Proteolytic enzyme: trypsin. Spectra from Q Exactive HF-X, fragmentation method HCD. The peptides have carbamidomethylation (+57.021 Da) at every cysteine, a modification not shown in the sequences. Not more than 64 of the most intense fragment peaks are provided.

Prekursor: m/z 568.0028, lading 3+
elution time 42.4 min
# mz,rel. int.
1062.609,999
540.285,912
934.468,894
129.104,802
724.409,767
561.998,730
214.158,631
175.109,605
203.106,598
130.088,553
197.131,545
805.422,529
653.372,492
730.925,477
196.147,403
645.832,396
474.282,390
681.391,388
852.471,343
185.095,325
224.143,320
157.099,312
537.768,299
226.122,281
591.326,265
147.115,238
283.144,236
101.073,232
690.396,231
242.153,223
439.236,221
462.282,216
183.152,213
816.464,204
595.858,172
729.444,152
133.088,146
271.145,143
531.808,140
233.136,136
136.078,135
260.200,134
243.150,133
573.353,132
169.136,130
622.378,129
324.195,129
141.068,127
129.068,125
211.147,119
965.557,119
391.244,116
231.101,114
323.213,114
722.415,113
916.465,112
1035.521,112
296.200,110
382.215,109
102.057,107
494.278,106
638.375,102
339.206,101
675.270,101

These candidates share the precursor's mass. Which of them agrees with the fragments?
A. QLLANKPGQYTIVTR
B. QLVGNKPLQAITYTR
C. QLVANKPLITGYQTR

B.

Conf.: firm
Annotation: 1062.609 -> y9, 540.285 -> y4, 129.104 -> int(VG-CO), 724.409 -> y6, 561.998 -> precursor-H2O+++, 214.158 -> a2, 653.372 -> y5, 730.925 -> y13++, 681.391 -> y12++, 852.471 -> y7, 224.143 -> b2-H2O, 157.099 -> int(VG), 101.073 -> a1, 242.153 -> b2, 439.236 -> y3, 183.152 -> int(PL-CO), 595.858 -> y10++, 271.145 -> int(VGN), 531.808 -> y9++, 136.078 -> immonium Y, 243.150 -> int(NK), 622.378 -> b6-H2O, 324.195 -> b3-NH3, 211.147 -> int(PL), 965.557 -> y8, 323.213 -> b3-H2O, 722.415 -> y13-NH3++, 494.278 -> b5-H2O, 339.206 -> int(PLQ)
Probable second peptide in the scan: TTEDVEAMIK/2 at m/z 568.79, with 147.115 -> y1, 203.106 -> b2, 260.200 -> y2, 391.244 -> y3, 462.282 -> y4, 591.326 -> y5, 690.396 -> y6, 805.422 -> y7, 934.468 -> y8, 1035.521 -> y9